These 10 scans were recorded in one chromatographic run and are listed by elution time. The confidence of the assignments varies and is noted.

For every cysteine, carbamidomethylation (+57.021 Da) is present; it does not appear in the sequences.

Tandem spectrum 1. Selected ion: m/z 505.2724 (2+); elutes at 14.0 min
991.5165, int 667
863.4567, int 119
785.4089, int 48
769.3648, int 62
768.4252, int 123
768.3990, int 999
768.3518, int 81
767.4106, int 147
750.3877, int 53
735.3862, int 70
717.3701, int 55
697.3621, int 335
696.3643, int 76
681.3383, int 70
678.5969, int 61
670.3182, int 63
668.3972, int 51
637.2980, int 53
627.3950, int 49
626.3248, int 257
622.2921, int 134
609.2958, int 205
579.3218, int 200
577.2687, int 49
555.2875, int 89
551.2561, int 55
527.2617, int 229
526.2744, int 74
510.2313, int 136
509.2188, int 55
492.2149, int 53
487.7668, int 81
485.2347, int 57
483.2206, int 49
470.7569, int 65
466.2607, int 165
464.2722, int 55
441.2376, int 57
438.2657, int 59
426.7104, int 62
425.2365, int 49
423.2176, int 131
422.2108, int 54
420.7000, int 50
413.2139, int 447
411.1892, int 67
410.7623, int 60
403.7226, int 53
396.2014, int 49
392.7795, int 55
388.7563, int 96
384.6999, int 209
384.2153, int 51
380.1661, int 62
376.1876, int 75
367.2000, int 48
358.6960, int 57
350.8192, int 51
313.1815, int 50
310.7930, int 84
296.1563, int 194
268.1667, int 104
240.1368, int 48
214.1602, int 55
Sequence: QLAAVNHQ[Deamidated]K
Match confidence: 0.90
Molecular formula: C43H72N14O14
Theoretical neutral mass: 1008.5352 Da
Bonds covered: 6 of 8
Stretches of unproven order: H7-K9
Matched peaks: y7 at 768.3990; y3 at 413.2139; y6 at 697.3621; y5 at 626.3248; y4 at 527.2617; y7 2+ at 384.6999; y5-NH3 at 609.2958; b6-H2O at 579.3218; b3-NH3 at 296.1563; b5-NH3 at 466.2607; y4-NH3 at 510.2313; b8-H2O 2+ at 423.2176; y7-NH3 2+ at 376.1876; b7-H2O 2+ at 358.6960; y8 2+ at 441.2376; b7-NH3 at 717.3701; internal-AVNH at 422.2108; b3 at 313.1815; b4-NH3 at 367.2000

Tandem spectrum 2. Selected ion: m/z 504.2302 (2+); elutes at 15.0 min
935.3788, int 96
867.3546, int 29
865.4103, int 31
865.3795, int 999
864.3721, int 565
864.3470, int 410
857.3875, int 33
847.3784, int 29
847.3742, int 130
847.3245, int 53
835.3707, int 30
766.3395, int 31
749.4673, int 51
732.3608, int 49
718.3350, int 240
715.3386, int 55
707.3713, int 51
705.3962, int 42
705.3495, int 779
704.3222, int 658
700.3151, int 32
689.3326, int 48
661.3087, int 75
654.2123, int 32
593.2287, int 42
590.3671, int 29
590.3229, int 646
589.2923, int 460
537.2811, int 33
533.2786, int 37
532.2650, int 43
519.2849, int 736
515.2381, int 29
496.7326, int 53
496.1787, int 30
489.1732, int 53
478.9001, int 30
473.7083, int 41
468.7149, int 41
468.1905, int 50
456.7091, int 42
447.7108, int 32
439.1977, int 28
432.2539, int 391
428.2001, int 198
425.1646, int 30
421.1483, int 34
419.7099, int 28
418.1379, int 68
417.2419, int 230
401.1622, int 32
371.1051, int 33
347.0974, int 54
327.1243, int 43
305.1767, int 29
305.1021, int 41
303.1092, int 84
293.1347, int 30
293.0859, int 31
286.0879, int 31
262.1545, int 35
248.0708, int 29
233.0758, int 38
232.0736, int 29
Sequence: AACDASGLSR
Match confidence: 0.99
Molecular formula: C38H66N14O16S
Theoretical neutral mass: 1006.4502 Da
Bonds covered: 6 of 9
Stretches of unproven order: G7-R10
Matched peaks: y8 at 865.3795; y7 at 705.3495; y5 at 519.2849; y6 at 590.3229; y4 at 432.2539; y8-H2O at 847.3742; b3 at 303.1092; b4 at 418.1379; b5 at 489.1732; y9 2+ at 468.7149; internal-AC at 232.0736

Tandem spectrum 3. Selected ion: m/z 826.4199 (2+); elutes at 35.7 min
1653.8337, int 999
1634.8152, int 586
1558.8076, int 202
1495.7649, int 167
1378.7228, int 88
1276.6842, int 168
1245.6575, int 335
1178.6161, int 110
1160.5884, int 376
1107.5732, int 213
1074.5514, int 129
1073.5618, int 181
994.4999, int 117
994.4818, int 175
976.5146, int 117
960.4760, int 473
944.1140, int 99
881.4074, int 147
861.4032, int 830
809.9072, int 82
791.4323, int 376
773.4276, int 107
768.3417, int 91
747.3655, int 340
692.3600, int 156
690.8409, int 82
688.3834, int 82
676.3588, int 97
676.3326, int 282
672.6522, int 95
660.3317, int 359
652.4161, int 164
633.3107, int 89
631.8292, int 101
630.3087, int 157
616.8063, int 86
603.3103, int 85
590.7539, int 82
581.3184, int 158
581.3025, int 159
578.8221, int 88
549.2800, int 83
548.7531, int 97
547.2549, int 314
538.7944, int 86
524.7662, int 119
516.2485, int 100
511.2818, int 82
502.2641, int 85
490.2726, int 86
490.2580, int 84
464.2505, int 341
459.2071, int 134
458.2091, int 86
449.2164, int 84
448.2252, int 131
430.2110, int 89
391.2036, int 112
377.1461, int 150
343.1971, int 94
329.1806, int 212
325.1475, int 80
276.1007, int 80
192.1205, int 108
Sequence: TGLGYSLVNAGEESVR
Match confidence: 0.99
Molecular formula: C70H114N20O26
Theoretical neutral mass: 1650.8213 Da
Bonds covered: 9 of 15
Stretches of unproven order: T1-L3, G11-E12, E13-R16
Matched peaks: y8 at 861.4032; y9 at 960.4760; b8 at 791.4323; y11 at 1160.5884; y7 at 747.3655; y6 at 676.3326; b4 at 329.1806; y10 at 1073.5618; b7 at 692.3600; b10 at 976.5146; b8-H2O at 773.4276; y4 at 490.2580; y13 2+ at 690.8409

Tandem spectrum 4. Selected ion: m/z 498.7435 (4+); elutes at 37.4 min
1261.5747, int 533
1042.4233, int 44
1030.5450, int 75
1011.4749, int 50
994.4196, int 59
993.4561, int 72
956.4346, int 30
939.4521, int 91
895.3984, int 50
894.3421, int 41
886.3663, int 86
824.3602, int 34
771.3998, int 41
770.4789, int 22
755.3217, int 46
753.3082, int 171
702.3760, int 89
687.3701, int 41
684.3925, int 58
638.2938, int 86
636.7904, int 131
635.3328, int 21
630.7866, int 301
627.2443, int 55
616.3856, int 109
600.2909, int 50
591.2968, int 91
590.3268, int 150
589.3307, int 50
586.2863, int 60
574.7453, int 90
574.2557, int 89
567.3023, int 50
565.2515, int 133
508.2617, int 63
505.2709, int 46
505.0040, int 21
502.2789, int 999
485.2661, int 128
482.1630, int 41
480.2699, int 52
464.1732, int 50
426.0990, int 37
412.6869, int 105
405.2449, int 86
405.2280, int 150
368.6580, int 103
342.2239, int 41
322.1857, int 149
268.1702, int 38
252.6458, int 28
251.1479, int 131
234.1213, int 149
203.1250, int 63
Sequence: IHAWTLGGHGDDMVPMVR
Match confidence: 0.90
Molecular formula: C87H134N26O24S2
Theoretical neutral mass: 1990.9506 Da
Bonds covered: 6 of 17
Stretches of unproven order: I1-H2, T5-D12, M13-V14, M16-R18
Matched peaks: y4 at 502.2789; b12 2+ at 630.7866; y3 at 405.2280; b3 at 322.1857; b2 at 251.1479; b5-H2O at 591.2968; b4 at 508.2617; a4 at 480.2699

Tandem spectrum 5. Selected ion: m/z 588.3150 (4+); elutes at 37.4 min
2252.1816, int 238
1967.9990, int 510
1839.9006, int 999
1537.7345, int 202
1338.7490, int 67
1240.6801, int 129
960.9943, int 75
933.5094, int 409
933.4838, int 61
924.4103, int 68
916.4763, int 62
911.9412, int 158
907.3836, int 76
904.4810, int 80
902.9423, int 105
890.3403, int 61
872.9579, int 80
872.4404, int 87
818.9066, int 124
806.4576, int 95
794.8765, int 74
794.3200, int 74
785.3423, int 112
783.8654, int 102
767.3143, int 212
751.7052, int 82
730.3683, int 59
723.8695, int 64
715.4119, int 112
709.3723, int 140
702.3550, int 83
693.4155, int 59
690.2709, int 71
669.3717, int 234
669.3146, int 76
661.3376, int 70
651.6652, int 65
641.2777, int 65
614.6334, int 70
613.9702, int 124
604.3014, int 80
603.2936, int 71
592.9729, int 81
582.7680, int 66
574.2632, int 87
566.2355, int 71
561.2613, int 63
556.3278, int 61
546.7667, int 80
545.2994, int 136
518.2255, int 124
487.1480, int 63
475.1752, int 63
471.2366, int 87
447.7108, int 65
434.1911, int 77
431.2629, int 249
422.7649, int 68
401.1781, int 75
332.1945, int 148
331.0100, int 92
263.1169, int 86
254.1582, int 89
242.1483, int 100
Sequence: VLAVKPMNCPGHIQIFNVGQK
Match confidence: 0.90
Molecular formula: C105H172N30O27S2
Theoretical neutral mass: 2349.2450 Da
Bonds covered: 8 of 20
Stretches of unproven order: V1-V4, P6-C9, G11-I13, Q14-F16, G19-K21
Matched peaks: y16 at 1839.9006; y17 at 1967.9990; y8 at 933.5094; y4 at 431.2629; y12 2+ at 669.3717; y16-NH3 2+ at 911.9412; y3 at 332.1945; b13 2+ at 709.3723; y5 at 545.2994; y11 at 1240.6801; y16 3+ at 613.9702; internal-IQ at 242.1483; internal-KPMN at 471.2366; y8-NH3 at 916.4763

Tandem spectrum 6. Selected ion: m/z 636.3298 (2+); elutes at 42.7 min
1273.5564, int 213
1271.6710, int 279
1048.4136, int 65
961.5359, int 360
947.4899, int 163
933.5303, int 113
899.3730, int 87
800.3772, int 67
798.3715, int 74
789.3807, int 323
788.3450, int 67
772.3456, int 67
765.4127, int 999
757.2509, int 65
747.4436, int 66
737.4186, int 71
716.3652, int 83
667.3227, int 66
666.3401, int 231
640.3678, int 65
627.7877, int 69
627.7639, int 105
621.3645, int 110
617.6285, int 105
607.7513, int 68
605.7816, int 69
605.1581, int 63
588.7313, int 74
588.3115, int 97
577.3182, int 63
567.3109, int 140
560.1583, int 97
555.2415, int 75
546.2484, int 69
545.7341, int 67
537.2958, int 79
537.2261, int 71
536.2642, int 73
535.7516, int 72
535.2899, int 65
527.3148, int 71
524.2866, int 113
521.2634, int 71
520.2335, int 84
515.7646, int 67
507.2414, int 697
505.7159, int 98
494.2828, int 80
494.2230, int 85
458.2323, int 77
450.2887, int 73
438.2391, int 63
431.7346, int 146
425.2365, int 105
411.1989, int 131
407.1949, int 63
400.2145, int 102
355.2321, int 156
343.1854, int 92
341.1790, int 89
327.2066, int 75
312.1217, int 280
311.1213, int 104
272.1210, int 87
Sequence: TPAAPLDVPVYE
Match confidence: 0.75
Matched peaks: b8 at 765.4127; y4 at 507.2414; b10 at 961.5359; b7 at 666.3401; a10 at 933.5303; internal-PLDV at 425.2365; y2 at 311.1213; b4 at 341.1790; a8 at 737.4186

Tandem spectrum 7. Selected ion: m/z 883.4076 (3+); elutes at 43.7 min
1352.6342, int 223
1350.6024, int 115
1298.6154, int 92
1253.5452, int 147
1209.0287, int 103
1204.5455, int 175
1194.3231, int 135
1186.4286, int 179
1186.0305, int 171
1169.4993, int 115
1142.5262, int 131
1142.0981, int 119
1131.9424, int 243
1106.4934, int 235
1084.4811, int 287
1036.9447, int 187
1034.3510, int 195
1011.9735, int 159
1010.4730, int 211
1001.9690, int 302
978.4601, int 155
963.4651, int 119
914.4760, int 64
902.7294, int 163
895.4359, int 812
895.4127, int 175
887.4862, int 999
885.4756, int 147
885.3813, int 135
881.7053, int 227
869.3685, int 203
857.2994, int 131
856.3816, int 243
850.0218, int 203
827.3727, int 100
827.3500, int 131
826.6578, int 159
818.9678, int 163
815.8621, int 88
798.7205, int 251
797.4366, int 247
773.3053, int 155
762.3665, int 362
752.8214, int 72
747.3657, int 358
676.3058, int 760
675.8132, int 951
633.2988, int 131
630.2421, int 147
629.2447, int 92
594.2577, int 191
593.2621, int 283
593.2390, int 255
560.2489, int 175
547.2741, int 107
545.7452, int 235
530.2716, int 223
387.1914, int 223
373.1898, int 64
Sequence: GDIDGGNPTGPGFIPFQSDTQDGIKD
Match confidence: 0.60
Matched peaks: y12 2+ at 675.8132; y19-NH3 2+ at 1001.9690; y10 at 1106.4934; y19 2+ at 1010.4730; y11 at 1253.5452; b9 at 827.3500; y12 at 1350.6024; y5 at 547.2741; b7 at 629.2447; b14 at 1298.6154

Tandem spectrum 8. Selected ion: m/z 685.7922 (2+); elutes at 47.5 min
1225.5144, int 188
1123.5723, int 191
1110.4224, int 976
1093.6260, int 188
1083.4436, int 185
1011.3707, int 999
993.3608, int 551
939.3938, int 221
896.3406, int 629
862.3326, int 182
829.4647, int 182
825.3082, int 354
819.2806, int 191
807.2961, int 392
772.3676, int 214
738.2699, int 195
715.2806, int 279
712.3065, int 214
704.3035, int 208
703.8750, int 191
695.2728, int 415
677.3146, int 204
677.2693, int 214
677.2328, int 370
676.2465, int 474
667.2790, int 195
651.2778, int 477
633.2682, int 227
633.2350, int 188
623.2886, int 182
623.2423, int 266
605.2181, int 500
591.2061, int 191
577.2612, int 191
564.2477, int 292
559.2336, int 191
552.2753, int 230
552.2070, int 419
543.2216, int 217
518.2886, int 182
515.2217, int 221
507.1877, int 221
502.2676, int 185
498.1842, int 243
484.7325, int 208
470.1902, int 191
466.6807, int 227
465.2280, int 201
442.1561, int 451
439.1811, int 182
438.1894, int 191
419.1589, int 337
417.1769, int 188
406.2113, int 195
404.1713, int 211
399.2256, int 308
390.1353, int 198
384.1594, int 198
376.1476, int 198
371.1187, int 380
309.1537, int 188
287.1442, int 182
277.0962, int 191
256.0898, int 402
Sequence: DGTDASFMADVIE
Match confidence: 0.90
Molecular formula: C57H87N13O24S
Theoretical neutral mass: 1369.5708 Da
Bonds covered: 5 of 12
Stretches of unproven order: D1-F7, I12-E13
Matched peaks: b10 at 1011.3707; b11 at 1110.4224; b9 at 896.3406; b10-H2O at 993.3608; b7-H2O at 676.2465; b5-H2O at 442.1561; b3-H2O at 256.0898; b8-H2O at 807.2961; b4-H2O at 371.1187; b8 at 825.3082; prec-NH3 2+ at 677.2693; y6 at 677.3146; internal-MADV at 417.1769

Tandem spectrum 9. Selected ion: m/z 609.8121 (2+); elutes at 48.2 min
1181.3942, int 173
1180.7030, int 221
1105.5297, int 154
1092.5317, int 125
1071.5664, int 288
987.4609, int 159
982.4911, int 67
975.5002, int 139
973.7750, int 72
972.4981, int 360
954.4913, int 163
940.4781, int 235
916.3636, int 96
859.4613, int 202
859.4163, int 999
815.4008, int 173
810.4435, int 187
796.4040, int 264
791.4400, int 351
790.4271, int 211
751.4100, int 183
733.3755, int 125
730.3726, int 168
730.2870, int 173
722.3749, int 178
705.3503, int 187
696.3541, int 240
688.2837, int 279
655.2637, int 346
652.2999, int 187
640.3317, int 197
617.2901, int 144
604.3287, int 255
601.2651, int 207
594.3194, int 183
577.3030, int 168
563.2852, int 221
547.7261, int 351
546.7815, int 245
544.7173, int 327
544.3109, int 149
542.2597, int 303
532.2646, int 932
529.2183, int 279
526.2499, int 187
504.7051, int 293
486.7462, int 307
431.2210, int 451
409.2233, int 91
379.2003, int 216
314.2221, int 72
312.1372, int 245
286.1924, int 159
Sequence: IEGEPLGYLVE
Match confidence: 0.99
Molecular formula: C56H87N11O19
Theoretical neutral mass: 1217.6180 Da
Bonds covered: 7 of 10
Stretches of unproven order: E2-E4, L6-G7
Matched peaks: b8 at 859.4163; b9 at 972.4981; b10 at 1071.5664; b7 at 696.3541; y7 at 790.4271; b5 at 526.2499; b9-H2O at 954.4913; y10 at 1105.5297; internal-PLGYL at 544.3109

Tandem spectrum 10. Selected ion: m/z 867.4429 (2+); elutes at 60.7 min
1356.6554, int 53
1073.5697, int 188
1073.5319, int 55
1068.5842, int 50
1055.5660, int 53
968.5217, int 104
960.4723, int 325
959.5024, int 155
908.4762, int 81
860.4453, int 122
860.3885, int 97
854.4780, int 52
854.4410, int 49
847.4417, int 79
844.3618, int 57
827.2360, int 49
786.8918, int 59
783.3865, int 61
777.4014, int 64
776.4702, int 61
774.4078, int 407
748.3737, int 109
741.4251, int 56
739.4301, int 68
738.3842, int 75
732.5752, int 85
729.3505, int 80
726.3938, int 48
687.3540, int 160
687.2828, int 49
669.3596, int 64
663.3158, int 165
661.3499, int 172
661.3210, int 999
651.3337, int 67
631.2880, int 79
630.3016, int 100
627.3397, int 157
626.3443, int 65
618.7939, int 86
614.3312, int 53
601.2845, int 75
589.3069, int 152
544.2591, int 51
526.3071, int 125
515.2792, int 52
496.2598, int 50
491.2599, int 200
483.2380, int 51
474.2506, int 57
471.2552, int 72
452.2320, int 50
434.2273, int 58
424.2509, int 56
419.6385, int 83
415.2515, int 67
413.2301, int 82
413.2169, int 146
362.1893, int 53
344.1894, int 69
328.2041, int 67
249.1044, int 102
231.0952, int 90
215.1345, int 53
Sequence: GGVSAFDLNVLPMAITE
Match confidence: 0.65
Matched peaks: y6 at 661.3210; y7 at 774.4078; b10 at 960.4723; b11 at 1073.5697; internal-LPMA at 413.2169; y2 at 249.1044; y2-H2O at 231.0952; b8-H2O at 729.3505; internal-NVLP at 424.2509; y3 at 362.1893; b11-H2O at 1055.5660

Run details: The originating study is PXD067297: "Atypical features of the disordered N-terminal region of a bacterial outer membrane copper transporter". The sample is from Caulobacter vibrioides NA1000. Sample details: strain: NA1000; medium: PYE. Peptides were generated by digestion with trypsin. MS/MS acquired on timsTOF Pro.